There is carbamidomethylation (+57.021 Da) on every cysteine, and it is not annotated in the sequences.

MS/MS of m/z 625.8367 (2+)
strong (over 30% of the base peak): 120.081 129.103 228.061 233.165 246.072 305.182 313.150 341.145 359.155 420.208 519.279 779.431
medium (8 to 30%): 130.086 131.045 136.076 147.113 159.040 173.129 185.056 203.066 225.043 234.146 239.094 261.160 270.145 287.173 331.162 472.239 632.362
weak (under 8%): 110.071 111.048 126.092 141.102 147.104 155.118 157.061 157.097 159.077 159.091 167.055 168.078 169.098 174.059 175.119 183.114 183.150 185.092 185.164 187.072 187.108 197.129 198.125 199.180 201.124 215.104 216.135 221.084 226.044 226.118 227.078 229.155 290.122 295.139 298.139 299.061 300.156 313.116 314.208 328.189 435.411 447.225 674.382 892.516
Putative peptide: [+43.0058]-DSLIFLVDASK
Estimated confidence: fairly confident
Could also be: none found
Mods: carbamylation on the N-terminus; Chemical formula: C56H91N13O19; Backbone bonds with an ion: 10 of 10; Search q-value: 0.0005; Organism: Homo sapiens; Measured neutral mass: 1249.659 Da
Ions assigned: y1 147.113 | y2 234.146 | y3 305.182 | y4 420.208 | y5 519.279 | y6 632.362 | y7 779.431 | y8 892.516 | b1 159.040 | b2 246.072 | b3 359.155 | b4 472.239 | y1-H2O 129.103 | y1-NH3 130.086 | y2-H2O 216.135 | y3-H2O 287.173 | b2-H2O 228.061 | b3-H2O 341.145 | a1 131.045 | a3 331.162 | int. AS 159.077 | int. SL-CO 173.129 | int. SL-H2O 183.114 | int. DA 187.072 | int. VD-CO 187.108 | int. SL 201.124 | int. VD 215.104 | int. IF-CO 233.165 | int. IF 261.160 | int. SLI 314.208 | int. LVD 328.189 | immonium F 120.081

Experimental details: The sample material stems from Homo sapiens. The sample: strain: HEK293T; material: cells; genotype: control shRNA; treatment: RAD52-FLAG bait; extract: anti-FLAG immunoprecipitation. Peptides were generated by digestion with trypsin. The instrument was Q Exactive, and the fragmentation method was HCD.